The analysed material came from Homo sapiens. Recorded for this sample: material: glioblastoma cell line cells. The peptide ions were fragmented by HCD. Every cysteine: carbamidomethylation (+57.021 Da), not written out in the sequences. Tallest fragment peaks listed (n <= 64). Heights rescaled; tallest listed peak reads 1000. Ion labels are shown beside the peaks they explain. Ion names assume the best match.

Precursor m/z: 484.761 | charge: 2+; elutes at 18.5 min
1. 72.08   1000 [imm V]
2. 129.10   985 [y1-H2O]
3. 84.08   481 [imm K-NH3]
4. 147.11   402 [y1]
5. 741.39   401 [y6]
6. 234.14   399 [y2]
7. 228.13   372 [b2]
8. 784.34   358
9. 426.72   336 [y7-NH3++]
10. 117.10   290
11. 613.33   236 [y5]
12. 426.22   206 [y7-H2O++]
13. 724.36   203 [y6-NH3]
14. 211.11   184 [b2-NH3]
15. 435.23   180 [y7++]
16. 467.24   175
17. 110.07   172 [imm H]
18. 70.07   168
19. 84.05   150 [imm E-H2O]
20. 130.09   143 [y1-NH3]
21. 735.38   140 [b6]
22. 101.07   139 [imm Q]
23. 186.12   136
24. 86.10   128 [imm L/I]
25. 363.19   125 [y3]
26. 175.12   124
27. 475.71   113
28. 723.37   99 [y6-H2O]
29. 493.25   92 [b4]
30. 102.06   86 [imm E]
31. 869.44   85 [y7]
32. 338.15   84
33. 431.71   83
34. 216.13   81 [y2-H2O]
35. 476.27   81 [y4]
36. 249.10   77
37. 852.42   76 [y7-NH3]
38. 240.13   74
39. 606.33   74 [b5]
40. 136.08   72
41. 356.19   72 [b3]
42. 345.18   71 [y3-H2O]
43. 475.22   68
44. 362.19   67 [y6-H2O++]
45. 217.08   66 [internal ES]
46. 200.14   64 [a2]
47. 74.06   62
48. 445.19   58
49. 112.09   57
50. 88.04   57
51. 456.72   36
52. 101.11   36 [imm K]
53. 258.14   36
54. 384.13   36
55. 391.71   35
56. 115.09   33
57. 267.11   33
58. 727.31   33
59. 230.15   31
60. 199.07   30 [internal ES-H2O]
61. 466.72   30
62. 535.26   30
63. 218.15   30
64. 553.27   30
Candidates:
#1 VQQHIESK (confidence 99%)
Formula: C41H69N13O14
Calculated monoisotopic mass: 967.5087 Da
Matched intensity: 75%
Protein: DNA mismatch repair protein Mlh1 (MLH1, P40692)
Order not shown by the fragments: none